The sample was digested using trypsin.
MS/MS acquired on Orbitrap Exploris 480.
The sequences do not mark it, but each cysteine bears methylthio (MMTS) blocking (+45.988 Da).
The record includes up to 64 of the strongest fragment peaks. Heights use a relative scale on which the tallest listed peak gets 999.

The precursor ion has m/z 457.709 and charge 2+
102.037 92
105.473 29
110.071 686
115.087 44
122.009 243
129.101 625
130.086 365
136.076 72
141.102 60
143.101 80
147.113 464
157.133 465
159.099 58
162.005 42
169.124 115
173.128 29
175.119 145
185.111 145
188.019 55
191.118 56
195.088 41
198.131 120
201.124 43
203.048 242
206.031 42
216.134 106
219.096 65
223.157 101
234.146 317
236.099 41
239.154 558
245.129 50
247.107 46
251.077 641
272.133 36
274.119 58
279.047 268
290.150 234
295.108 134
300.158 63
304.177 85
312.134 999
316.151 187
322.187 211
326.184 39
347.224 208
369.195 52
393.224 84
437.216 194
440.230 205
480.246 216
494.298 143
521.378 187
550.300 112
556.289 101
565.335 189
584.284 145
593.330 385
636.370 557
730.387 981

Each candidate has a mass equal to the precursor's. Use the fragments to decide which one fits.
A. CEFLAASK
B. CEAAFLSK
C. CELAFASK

(B)
The b and y ions that match come to 4 for A, 7 for B and 4 for C.

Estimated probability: 0.99
Assigned peaks:
a1: 122.009
y1-H2O: 129.101
y1-NH3: 130.086
y1: 147.113
y2-H2O: 216.134
y2: 234.146
b2: 279.047
internal AAF: 290.150
y3: 347.224
y4: 494.298
y5: 565.335
y6: 636.370